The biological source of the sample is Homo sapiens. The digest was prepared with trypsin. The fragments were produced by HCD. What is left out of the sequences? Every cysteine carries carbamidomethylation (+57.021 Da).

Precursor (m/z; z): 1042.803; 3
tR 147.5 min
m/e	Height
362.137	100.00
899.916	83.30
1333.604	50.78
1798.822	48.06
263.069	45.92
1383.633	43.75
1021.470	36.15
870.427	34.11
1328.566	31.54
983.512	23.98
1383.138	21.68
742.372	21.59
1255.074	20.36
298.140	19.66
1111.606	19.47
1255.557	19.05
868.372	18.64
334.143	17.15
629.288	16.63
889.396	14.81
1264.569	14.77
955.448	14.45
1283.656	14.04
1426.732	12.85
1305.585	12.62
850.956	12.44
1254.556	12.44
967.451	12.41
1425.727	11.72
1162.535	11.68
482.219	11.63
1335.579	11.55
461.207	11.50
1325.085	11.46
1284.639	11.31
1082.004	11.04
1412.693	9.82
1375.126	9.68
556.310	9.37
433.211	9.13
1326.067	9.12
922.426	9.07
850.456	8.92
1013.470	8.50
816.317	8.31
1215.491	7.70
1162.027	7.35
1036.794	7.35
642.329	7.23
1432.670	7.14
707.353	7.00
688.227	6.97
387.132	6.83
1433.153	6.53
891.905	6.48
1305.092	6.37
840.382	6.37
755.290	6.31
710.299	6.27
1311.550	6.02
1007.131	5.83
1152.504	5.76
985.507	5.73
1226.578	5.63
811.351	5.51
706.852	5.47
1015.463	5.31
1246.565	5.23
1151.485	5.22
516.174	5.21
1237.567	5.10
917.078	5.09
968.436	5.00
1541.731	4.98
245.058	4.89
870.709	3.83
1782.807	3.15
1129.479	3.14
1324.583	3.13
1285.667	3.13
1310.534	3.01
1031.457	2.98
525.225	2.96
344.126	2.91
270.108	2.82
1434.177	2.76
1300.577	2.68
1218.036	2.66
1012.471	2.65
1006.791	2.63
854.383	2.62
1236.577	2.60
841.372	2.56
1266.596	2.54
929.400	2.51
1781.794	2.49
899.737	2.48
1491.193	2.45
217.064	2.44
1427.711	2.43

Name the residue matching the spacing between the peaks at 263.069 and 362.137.
They sit 99.068 apart, and that matches valine (V) (residue mass 99.068).

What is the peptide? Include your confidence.
* M[+15.9949]DVVGTGQCHNIPCEEGDKLQLFCFR [99%]

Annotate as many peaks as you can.
- b2-H2O+, 245.058
- b2+, 263.069
- b3-CH4SO+, 298.140
- a3+, 334.143
- b3-H2O+, 344.126
- b3+, 362.137
- int. PCE, 387.132
- a4+, 433.211
- b4+, 461.207
- y3+, 482.219
- int. PCEE, 516.174
- int. CHNI, 525.225
- y8++, 556.310
- y4+, 629.288
- y10++, 642.329
- int. PCEEGD, 688.227
- y11++, 706.852
- y11++ M+1, 707.353
- y5+, 742.372
- y6+, 870.427
- y14++, 899.916
- y23+++, 922.426
- y24+++, 955.448
- y7+, 983.512
- y16++, 1013.470
- prec-CH4SO+++, 1021.470
- prec-H2O+++, 1036.794
- y17++, 1082.004
- y8+, 1111.606
- b11-CH4SO+, 1151.485
- y18++, 1162.027
- y18++ M+1, 1162.535
- b11+, 1215.491
- y20++, 1254.556
- b12-CH4SO+, 1264.569
- y10+, 1283.656
- a12+, 1300.577
- y21++, 1305.092
- y21++ M+1, 1305.585
- b12-NH3+, 1311.550
- y22-H2O++, 1324.583
- y22-NH3++, 1325.085
- b12+, 1328.566
- y22++, 1333.604
- y23++, 1383.138
- y23++ M+1, 1383.633
- y11+, 1412.693
- y24++, 1432.670
- y12+, 1541.731
- y14-NH3+, 1781.794
- y14-NH3+ M+1, 1782.807
- y14+, 1798.822